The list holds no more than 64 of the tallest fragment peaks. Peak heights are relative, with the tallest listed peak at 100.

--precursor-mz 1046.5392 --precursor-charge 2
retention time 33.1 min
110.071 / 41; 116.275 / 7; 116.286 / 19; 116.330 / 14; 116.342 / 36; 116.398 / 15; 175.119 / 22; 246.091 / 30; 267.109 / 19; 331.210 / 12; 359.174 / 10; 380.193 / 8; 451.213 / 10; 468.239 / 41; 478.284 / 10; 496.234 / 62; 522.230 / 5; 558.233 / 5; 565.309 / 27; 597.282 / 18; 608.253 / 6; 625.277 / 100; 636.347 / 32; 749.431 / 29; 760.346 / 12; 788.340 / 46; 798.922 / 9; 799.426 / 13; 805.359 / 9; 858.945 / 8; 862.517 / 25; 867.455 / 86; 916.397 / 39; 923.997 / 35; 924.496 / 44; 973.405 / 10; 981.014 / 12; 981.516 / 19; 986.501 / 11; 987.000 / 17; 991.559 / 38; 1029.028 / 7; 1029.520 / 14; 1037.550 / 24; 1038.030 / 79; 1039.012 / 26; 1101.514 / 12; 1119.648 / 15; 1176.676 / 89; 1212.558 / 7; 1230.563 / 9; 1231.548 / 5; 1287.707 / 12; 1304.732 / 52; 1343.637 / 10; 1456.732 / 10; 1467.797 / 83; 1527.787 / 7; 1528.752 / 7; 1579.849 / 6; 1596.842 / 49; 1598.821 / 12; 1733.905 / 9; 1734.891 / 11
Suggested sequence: MNLHEYQGKEILASFGVR (99%)
PTMs: none
Chemical formula: C93H146N26O27S
Calculated monoisotopic mass: 2091.0571 Da
Intensity explained: 83%
Bonds covered: 16 of 17
Source protein: Succinate--CoA ligase [ADP-forming] subunit beta (sucC, F0RFX9)
Protein positions: 1-18
Measured neutral mass: 2091.064 Da
Peak assignments: 625.28 [b5]; 1176.68 [y11]; 867.46 [y15(2+)]; 1467.80 [y13]; 1038.03 [precursor-NH3(2+)]; 496.23 [b4]; 1304.73 [y12]; 1596.84 [y14]; 788.34 [b6]; 924.50 [y16(2+) M+1]; 110.07 [imm(H)]; 468.24 [a4]; 916.40 [b7]; 991.56 [y9]; 924.00 [y16(2+)]; 636.35 [y6]; 246.09 [b2]; 749.43 [y7]; 565.31 [y5]; 862.52 [y8]; 175.12 [y1]; 267.11 [int(HE)]; 981.52 [y17(2+) M+1]; 597.28 [a5]; 1119.65 [y10]; 799.43 [y14(2+) M+1]; 760.35 [a6]; 1287.71 [y12-NH3]; 331.21 [y3]; 1101.51 [b9]; 981.01 [y17(2+)]; 1343.64 [b11]; 359.17 [b3]; 1456.73 [b12]; 478.28 [y4]; 798.92 [y14(2+)]; 1733.91 [y15]; 1230.56 [b10]; 380.19 [int(LHE)]; 858.95 [y15-NH3(2+)]; 1212.56 [b10-H2O]; 608.25 [b5-NH3]; 558.23 [int(HEYQ)]

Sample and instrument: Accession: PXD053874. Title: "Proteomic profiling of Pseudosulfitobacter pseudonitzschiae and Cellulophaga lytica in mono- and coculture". Species in the dataset: Cellulophaga lytica and Pseudosulfitobacter pseudonitzschiae. Conditions of this sample: material: cells from agar colonies; medium: RMAR agar (1.2% agar). Proteolysis: trypsin. Data were collected with HCD fragmentation on Orbitrap Exploris 480.